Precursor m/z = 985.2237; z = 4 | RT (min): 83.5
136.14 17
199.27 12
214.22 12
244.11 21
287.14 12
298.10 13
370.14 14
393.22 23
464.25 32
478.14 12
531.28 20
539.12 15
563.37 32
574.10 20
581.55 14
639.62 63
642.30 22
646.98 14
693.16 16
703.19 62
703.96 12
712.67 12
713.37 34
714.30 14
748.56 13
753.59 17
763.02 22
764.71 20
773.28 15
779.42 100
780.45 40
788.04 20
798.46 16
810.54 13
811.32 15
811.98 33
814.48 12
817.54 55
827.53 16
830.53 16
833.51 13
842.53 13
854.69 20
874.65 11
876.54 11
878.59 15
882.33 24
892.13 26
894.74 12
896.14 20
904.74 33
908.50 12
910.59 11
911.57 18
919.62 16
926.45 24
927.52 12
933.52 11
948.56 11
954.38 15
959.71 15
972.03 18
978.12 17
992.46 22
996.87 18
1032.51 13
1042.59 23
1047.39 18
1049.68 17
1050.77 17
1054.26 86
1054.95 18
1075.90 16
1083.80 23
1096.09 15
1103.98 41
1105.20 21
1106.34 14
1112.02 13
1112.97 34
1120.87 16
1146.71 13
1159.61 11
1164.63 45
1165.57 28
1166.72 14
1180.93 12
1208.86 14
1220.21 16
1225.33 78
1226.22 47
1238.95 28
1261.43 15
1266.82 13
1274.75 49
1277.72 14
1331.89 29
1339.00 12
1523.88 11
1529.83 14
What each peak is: y3 = 393.22, y4 = 464.25, y5 = 563.37, y7 = 779.42, y8 = 878.59, y9 = 992.46, y10 = 1049.68, y11 = 1164.63, y12 = 1277.72, y12 2+ = 639.62, b10 = 1047.39, b12 = 1261.43, b14 = 1523.88, b15 2+ = 811.98, b17 2+ = 904.74, b20 2+ = 1054.26, b20 3+ = 703.19, b21 2+ = 1103.98, b23 2+ = 1225.33, b23 3+ = 817.54, b24 2+ = 1274.75, y10-NH3 = 1032.51, b11 or y11-H2O = 1146.71, imm Y = 136.14, y7 isotope = 780.45, y11 isotope = 1165.57
Candidate sequences: {"VSNKDGDDSEVDYVVNAGNKVQDVLLN[Deamidated]GNVSEVASMR": "90%"}
PTMs: deamidation on N27
Formula: C163H265N47O64S
Error: +0.2 ppm
Bonds covered: 18 of 36
Neutral mass: 3936.866 Da

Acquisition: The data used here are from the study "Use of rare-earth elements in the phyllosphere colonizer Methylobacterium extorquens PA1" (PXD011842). Derived from Methylorubrum extorquens PA1. Recorded for this sample: strain: PA1; material: bacterial cells. Proteins were cut into peptides with trypsin. Acquisition: HCD on Orbitrap Fusion. The fragment scans are low resolution (about ±0.5 m/z).